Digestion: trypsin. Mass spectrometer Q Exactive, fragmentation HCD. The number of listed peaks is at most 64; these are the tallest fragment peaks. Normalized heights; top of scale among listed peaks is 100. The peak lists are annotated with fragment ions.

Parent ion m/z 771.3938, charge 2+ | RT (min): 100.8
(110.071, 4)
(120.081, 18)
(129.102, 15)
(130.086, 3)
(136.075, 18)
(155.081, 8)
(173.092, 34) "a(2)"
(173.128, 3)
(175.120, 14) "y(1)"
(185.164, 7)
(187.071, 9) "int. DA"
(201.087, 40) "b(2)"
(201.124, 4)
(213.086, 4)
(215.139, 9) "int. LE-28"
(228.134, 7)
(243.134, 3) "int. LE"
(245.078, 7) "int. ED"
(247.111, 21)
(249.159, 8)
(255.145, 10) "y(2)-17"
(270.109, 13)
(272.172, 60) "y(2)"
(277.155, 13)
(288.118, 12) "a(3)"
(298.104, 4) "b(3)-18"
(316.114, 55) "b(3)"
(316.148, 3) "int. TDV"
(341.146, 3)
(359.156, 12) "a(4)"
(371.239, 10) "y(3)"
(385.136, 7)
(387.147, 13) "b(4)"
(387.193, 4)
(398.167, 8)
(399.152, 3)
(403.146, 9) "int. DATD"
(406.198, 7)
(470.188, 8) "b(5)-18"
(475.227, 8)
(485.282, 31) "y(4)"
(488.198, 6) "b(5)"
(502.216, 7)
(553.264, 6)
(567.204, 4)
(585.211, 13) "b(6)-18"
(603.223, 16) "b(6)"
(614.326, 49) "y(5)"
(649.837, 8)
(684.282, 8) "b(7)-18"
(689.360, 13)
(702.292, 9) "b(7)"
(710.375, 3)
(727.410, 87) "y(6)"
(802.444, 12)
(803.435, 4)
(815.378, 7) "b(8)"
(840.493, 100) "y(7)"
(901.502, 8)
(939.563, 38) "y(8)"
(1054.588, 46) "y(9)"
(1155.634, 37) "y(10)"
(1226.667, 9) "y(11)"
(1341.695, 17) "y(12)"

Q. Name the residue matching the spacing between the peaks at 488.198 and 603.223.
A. Measured gap 115.025 versus residue mass 115.027: a match to aspartate (D).

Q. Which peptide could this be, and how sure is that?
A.
  AEDATDVILENVPR, almost certain